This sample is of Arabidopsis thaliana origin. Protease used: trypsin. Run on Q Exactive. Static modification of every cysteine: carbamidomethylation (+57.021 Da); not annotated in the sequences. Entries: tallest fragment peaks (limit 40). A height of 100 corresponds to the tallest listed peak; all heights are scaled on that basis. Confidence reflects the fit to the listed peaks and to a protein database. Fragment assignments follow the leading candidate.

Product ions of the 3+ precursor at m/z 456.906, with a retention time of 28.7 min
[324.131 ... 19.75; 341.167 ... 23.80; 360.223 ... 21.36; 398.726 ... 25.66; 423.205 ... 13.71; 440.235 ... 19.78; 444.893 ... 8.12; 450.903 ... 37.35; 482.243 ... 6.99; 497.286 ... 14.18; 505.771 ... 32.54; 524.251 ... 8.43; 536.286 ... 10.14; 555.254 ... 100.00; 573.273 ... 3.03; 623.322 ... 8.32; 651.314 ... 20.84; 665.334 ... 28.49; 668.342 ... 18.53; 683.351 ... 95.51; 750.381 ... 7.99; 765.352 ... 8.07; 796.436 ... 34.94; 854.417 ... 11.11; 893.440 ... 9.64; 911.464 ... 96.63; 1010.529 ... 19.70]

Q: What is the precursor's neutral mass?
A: 1367.696 Da, which is the difference m/z − 1.00728 multiplied by 3.

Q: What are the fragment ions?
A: 360.22 (y3 +VNK) | 497.29 (y4 +H) | 683.35 (y6 +EG) | 796.44 (y7 +I) | 398.73 (y7 2+) | 911.46 (y8 +D) | 1010.53 (y9 +V) | 505.77 (y9 2+) | 573.27 (b5) | 665.33 (y6-H2O) | 341.17 (b3-H2O) | 440.24 (b4-H2O) | 668.34 (b6-H2O) | 854.42 (b8-H2O) | 450.90 (precursor-H2O 3+) | 324.13 (int EGH) | 423.21 (int EGHV)

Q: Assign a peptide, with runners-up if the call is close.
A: QMVVDIEGHVNK
Confidence: 99%

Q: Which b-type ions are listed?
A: b5.

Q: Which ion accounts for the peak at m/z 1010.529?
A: m/z 1010.529, ion y9, the last 9 residues (VDIEGHVNK), charge 1+.